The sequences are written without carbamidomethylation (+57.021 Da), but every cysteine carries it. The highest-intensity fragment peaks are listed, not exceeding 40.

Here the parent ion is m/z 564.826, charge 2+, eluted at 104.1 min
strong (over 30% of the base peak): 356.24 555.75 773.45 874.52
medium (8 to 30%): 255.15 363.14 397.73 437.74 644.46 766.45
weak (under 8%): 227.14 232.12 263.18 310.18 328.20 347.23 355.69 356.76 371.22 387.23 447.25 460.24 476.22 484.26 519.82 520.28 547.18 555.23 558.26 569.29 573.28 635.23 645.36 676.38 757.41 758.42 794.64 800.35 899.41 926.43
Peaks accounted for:
| m/z | ion |
|---|---|
| 227.14 | a2 |
| 255.15 | b2 |
| 328.20 | a3 |
| 356.24 | b3 |
| 363.14 | y3 |
| 387.23 | y7++ |
| 437.74 | y8++ |
| 476.22 | y4 |
| 555.75 | precursor-H2O++ |
| 676.38 | y6 |
| 766.45 | b7 |
| 773.45 | y7 |
| 874.52 | y8 |
What it could be:
#1 [Formyl]-LITPSIISEK	0.85
Modifications: formylation on the N-terminus
Intensity explained: 71%
Backbone bonds with an ion: 5 of 9
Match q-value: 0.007
Species: Prymnesium parvum
Stretches of unproven order: L1-I2, S5-I6, S8-K10

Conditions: Sample: Prymnesium parvum. Recorded for this sample: strain: 12B1; material: lyophilized cell pellet; extract: tryptic peptides (urea/SDS lysate). Protein digestion was performed with trypsin. Spectra were recorded on Orbitrap Fusion using CID fragmentation. Expect fragment mass errors of up to 0.5 m/z.